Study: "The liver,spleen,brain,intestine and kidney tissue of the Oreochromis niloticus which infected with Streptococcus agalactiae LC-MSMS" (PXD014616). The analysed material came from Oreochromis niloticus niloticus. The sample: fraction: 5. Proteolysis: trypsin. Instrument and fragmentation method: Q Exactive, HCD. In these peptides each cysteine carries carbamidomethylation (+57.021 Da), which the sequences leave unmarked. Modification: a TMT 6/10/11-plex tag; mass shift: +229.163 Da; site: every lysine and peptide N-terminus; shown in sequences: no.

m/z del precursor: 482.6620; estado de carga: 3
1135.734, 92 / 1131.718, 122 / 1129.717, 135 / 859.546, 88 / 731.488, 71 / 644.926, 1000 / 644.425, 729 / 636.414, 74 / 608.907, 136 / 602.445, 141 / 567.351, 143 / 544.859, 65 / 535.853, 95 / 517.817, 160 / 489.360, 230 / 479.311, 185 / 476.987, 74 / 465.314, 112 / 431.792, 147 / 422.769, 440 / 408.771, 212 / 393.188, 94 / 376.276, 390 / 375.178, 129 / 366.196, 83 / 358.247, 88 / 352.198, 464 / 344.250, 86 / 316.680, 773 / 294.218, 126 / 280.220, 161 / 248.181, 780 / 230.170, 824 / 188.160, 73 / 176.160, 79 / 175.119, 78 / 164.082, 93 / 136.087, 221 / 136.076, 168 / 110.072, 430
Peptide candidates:
- KGAELLK (50%)
- KGAEILK (50%)
Neutral mass: 1444.964 Da
Labelled peaks for the leading candidate:
- whole tag, 230.17
- b1++, 294.22
- b3++, 358.25
- y1, 376.28
- b4++, 422.77
- prec-NH3+++, 476.99
- b5++, 479.31
- y2, 489.36
- b6++, 535.85
- y3, 602.45
- y4, 731.49
- y6, 859.55